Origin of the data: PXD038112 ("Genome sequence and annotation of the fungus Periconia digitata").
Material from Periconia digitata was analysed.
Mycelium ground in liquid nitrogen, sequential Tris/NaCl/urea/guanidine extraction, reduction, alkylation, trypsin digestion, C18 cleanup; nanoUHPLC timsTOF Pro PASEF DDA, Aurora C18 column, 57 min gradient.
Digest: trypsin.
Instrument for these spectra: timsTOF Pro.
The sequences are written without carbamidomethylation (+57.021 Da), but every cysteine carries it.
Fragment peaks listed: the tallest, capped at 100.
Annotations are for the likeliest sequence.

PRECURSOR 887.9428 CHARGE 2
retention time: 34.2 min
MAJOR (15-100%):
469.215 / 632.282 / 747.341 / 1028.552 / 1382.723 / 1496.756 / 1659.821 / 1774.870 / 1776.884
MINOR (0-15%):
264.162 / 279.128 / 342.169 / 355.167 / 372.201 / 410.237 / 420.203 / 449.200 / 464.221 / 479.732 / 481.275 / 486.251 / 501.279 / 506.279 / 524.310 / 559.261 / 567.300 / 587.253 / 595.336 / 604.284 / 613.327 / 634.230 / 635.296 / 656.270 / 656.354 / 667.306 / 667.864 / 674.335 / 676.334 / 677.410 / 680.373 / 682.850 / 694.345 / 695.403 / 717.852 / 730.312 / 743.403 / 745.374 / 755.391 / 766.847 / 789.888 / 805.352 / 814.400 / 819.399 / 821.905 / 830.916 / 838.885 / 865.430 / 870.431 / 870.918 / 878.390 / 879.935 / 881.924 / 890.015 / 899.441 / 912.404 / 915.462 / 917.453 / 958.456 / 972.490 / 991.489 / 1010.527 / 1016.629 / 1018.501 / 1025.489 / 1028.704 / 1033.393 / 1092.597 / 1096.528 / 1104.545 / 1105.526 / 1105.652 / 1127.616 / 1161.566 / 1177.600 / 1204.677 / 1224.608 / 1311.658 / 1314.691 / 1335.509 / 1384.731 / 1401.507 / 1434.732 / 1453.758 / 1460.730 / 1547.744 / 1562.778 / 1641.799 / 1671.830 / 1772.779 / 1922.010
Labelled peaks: 464.221 y(4)+, 747.341 y(6)+, 656.354 b(6)+, 915.462 b(9)+, 1028.552 b(10)+, 1382.723 b(13)+, 1496.756 b(14)+, 1659.821 b(15)+, 730.312 y(6)-NH3+, 567.300 b(5)-H2O+, 1010.527 b(10)-H2O+, 682.850 b(13)-H2O++, 1641.799 b(15)-H2O+, 821.905 b(15)-NH3++, 469.215 internal-PWAN, 632.282 internal-PWANY
Candidates:
1. RPVTMASATIPWANYP 90%
PTMs: none
Formula: C81H123N21O22S
Precursor mass error: -9.1 ppm
Protein's organism: Periconia digitata
Specificity: one end was not made by the enzyme